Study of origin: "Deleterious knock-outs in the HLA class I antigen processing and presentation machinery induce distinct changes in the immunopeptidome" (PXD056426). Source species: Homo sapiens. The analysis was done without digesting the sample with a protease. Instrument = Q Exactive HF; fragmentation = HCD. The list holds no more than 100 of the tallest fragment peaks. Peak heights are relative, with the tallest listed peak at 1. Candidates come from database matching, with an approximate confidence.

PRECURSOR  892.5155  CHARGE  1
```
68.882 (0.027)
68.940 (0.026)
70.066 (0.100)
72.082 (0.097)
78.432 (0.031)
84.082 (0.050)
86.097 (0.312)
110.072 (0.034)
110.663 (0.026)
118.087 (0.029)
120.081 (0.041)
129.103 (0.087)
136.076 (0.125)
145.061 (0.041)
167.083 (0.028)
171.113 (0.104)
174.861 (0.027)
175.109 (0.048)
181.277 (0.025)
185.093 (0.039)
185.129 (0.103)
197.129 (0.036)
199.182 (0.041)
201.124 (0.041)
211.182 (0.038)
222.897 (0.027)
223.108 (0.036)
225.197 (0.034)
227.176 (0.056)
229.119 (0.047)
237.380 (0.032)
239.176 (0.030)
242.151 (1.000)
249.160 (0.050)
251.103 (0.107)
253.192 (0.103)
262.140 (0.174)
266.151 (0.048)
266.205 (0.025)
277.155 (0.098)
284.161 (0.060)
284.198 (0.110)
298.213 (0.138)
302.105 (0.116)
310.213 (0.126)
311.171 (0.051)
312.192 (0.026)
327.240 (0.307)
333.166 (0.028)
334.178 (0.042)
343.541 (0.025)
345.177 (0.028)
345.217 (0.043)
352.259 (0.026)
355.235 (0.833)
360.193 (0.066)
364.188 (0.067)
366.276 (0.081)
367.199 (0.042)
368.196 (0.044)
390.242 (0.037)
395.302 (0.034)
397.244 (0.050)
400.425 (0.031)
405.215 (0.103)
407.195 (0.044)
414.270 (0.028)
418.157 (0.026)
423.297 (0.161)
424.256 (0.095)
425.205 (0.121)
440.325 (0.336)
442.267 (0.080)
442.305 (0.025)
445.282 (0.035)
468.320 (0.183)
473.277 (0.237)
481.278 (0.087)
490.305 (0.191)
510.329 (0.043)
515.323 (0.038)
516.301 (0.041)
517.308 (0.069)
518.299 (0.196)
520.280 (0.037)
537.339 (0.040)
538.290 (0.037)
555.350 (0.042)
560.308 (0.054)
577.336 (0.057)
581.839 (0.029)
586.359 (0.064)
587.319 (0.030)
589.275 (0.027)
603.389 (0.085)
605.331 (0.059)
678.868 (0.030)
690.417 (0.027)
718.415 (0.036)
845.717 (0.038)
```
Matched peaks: 72.082 immonium V; 86.097 immonium L/I; 118.087 y1; 136.076 immonium Y; 171.113 b2; 175.109 y2; 242.151 b3; 262.140 y3; 298.213 int(LAL); 327.240 a4; 355.235 b4; 364.188 int(LYS); 390.242 int(LLY); 407.195 y4-18; 425.205 y4; 440.325 a5; 468.320 b5; 520.280 y5-18; 538.290 y5; 690.417 a7; 718.415 b7
Proposed peptides: {"GLALLYSGV": 0.98}
Modifications: none
Theoretical neutral mass: 891.5066 Da
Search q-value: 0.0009
Organism: Homo sapiens
Neutral mass: 891.508 Da